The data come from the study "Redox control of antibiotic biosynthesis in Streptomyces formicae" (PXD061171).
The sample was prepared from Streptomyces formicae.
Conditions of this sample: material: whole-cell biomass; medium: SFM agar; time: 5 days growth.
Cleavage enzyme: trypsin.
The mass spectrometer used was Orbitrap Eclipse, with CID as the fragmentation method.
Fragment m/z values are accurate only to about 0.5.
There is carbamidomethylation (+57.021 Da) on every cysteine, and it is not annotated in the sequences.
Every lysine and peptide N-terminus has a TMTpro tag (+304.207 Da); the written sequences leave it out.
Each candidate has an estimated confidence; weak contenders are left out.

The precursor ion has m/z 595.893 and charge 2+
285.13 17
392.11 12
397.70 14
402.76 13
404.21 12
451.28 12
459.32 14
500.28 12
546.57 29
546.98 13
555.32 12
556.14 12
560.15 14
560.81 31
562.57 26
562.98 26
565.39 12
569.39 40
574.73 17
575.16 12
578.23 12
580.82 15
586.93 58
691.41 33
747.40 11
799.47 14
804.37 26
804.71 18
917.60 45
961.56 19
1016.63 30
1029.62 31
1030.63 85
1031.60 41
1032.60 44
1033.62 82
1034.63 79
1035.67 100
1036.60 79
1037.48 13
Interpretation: SSLVLLVR
Reliability: 0.99
Alternatives: none
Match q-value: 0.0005; Protein match: Putative phosphotransferase (KY5_5845c, A0A291QHE1); Residues: 52-59; Precursor neutral mass: 1189.771 Da; Order not fixed by the main ion series: S2-V4
What each peak is: b1 392.11, a2 451.28, y4 500.28, precursor-H2O²⁺ 586.93, b4 691.41, y7 799.47, b5 804.37, b6 917.60, b7 1016.63